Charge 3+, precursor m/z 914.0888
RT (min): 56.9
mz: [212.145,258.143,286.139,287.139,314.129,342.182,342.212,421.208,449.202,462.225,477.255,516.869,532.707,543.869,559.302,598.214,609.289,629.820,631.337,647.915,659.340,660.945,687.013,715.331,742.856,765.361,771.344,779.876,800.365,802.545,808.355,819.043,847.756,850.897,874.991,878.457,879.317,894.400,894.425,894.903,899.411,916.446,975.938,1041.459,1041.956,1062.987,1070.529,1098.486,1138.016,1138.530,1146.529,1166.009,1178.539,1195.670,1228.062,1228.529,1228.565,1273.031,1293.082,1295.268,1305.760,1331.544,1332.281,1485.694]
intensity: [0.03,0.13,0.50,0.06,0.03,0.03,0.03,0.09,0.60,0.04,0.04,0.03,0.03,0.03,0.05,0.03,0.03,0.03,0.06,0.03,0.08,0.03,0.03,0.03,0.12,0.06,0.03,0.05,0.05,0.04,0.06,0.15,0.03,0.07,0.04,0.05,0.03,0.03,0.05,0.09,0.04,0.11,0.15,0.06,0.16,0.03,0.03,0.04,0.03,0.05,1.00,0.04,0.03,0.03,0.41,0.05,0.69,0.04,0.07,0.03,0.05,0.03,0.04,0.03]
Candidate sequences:
- [Carbamidomethyl]-VEYPIMYSTDPENGHIFNC[Carbamidomethyl]IQR, very weak
Neutral mass: 2739.245 Da
Identified fragments:
m/z 258.143: a2
m/z 286.139: b2
m/z 342.182: internal PIM
m/z 421.208: a3
m/z 449.202: b3
m/z 659.340: b5
m/z 742.856: y12^2+
m/z 800.365: y13^2+
m/z 819.043: y20^3+
m/z 850.897: y14^2+
m/z 894.400: y15^2+
m/z 975.938: y16^2+
m/z 1041.459: y17^2+
m/z 1070.529: y8-NH3
m/z 1138.016: y19-NH3^2+
m/z 1146.529: y19^2+
m/z 1228.062: y20^2+
m/z 1228.565: y20^2+ M+1

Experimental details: The sample derives from Homo sapiens. Recorded for this sample: strain: FreeStyle 293-F; material: cells; treatment: biotinylated GCGR agonist; dose: 1 µM; time: 10 min. The digesting enzyme was trypsin.